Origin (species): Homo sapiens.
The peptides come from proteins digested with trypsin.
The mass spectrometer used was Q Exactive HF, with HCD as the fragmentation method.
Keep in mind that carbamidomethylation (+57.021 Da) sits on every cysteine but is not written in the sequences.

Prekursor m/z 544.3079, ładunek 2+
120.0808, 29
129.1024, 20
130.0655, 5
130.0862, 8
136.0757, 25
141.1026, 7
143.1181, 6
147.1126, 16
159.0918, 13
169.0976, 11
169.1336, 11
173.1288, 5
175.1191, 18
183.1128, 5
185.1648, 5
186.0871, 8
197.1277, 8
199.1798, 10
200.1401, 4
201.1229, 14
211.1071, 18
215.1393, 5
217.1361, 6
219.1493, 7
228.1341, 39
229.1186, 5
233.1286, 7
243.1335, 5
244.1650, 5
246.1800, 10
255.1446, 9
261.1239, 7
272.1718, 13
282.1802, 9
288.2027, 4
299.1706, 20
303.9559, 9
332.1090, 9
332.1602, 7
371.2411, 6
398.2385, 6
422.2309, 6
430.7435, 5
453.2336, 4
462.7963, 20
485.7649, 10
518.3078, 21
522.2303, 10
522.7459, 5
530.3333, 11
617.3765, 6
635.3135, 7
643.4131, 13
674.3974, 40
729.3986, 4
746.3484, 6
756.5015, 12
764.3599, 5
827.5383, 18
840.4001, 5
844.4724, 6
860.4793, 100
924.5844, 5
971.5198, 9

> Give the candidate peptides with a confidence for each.
1. VQWGVFVPR: almost certain, 99%

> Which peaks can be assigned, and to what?
ion	m/z
imm(F)	120.0808
imm(W)	159.0918
internal-VP-CO	169.1336
y(1)	175.1191
internal-VP	197.1277
a(2)	200.1401
b(2)-NH3	211.1071
b(2)	228.1341
y(2)-NH3	255.1446
y(2)	272.1718
y(3)	371.2411
y(7)-NH3++	422.2309
y(7)++	430.7435
y(4)	518.3078
y(5)	617.3765
y(6)	674.3974
y(7)	860.4793
y(8)-NH3	971.5198
Looks chimeric with: YPALIGNLVK [z=2] - y(1) 147.1126, y(2) 246.1800, b(2) 261.1239, b(3) 332.1602, y(5) 530.3333, y(6) 643.4131, y(7) 756.5015, y(8) 827.5383, y(9) 924.5844